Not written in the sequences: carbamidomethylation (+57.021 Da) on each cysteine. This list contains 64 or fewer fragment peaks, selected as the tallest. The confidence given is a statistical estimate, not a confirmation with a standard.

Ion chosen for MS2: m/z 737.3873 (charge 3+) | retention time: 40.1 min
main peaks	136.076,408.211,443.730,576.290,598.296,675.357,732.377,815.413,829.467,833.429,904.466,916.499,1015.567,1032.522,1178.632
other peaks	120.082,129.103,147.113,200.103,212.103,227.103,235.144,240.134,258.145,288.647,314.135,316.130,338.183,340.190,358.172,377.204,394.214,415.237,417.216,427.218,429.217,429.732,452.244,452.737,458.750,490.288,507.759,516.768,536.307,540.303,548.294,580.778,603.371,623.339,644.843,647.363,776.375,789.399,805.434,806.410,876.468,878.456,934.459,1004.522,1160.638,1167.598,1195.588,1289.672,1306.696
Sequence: RANSFVGTAQYVSPELLTEK
Estimated probability: 0.99
PTMs: none
Error: +1.0 ppm
Explained intensity: 90%
Residues the ladder does not order: R1-S4, P14-E15, T18-E19
Annotated peaks:
916.499  y8
1032.522  b10
829.467  y7
1015.567  y9
136.076  immonium Y
675.357  b6
443.730  b9-H2O++
576.290  b5
904.466  b9
833.429  b8
1178.632  y10
408.211  b8-H2O++
732.377  b7
598.296  b11++
815.413  b8-H2O
415.237  y7++
377.204  y3
507.759  b10-H2O++
1195.588  b11
603.371  y5
876.468  a9
200.103  int AQ
1004.522  a10
647.363  a6
490.288  y4
417.216  b8++
227.103  int PE
1289.672  y11-NH3
429.217  b4
644.843  y11-H2O++
338.183  b6++
805.434  a8
1167.598  a11
120.082  immonium F
314.135  int SPE
452.737  b9++
516.768  b10++
427.218  int SPEL
258.145  y2-H2O
147.113  y1
358.172  int GTAQ
288.647  b5++
129.103  y1-H2O
548.294  a5
1306.696  y11
458.750  y8++

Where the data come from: Sample from Homo sapiens. Which fragmentation method? HCD.